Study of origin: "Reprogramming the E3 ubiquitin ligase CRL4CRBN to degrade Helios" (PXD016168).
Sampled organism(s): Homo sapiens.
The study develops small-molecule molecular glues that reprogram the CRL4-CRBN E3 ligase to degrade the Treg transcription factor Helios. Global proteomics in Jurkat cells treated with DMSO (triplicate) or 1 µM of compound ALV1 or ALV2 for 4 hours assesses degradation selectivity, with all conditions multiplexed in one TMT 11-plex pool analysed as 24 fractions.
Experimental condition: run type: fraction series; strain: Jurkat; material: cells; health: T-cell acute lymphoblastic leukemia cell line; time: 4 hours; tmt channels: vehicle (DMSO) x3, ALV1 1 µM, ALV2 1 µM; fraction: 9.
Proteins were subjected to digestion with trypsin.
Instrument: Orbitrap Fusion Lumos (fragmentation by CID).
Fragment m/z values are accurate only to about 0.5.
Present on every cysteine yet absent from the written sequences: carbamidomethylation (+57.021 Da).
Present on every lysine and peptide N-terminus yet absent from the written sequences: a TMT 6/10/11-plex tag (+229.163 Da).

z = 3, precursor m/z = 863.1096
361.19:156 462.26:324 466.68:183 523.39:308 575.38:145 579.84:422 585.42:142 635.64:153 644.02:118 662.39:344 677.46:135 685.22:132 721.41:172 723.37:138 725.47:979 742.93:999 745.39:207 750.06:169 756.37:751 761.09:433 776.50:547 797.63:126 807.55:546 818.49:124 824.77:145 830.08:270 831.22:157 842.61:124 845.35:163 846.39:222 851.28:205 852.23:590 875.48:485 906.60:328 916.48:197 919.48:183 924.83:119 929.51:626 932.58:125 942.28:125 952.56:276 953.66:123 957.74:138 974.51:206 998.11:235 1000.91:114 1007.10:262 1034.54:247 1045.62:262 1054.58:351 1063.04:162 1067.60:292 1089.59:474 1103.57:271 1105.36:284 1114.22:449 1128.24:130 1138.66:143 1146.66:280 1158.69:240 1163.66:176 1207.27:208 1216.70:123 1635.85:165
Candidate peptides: {"NGLACLACGPQLEVVNSITGER": "99%"}
Mods: only the fixed ones | Calculated mass: 2586.3097 Da | Backbone bonds with an ion: 15 of 21 | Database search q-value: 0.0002 | Observed mass: 2586.307 Da | Residues whose order the peaks leave open: N1-A4, L6-A7, P10-Q11, G20-E21
Assignments:
361.19 → y(3)
462.26 → y(4)
575.38 → y(5)
585.42 → b(4)
662.39 → y(6)
677.46 → b(11)-H2O^2+
721.41 → y(13)^2+
742.93 → b(12)^2+
745.39 → b(5)
750.06 → y(14)^2+
776.50 → y(7)
807.55 → b(13)^2+
830.08 → y(15)^2+
875.48 → y(8)
906.60 → b(15)^2+
929.51 → b(7)
974.51 → y(9)
998.11 → b(17)-H2O^2+
1007.10 → b(17)^2+
1054.58 → b(18)-H2O^2+
1089.59 → b(8)
1103.57 → y(10)
1114.22 → b(19)^2+
1146.66 → b(9)
1207.27 → b(21)^2+
1216.70 → y(11)